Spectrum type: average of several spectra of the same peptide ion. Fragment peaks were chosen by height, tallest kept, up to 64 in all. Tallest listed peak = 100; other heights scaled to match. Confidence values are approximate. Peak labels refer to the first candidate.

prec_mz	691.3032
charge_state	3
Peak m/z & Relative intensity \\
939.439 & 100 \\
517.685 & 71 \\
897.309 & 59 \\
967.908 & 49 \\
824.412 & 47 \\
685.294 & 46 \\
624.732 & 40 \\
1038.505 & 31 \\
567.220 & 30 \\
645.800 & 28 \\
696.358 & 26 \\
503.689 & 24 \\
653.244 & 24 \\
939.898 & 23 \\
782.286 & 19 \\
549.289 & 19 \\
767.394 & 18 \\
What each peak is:
ion	m/z
y5	549.29
y6 +F	696.36
y7 +A	767.39
y8 +G	824.41
y9 +D	939.44
y10 +V	1038.51
y12^2 +DH	645.80
y18^2	967.91
b6	653.24
b7 +E	782.29
b8 +D	897.31
b9^2 +H	517.69
b10^2 +V	567.22
b11^2 +D	624.73
p-H2O^3	685.29
Matches:
1. HGDDVEEDHVDGAFSLSSR: high, 99%
Mods: none
Formula: C85H126N26O35
Intensity explained: 93%
Cleavages seen: 10 of 18

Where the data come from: The sample was taken from Zea mays. Note that fragmentation was by CID.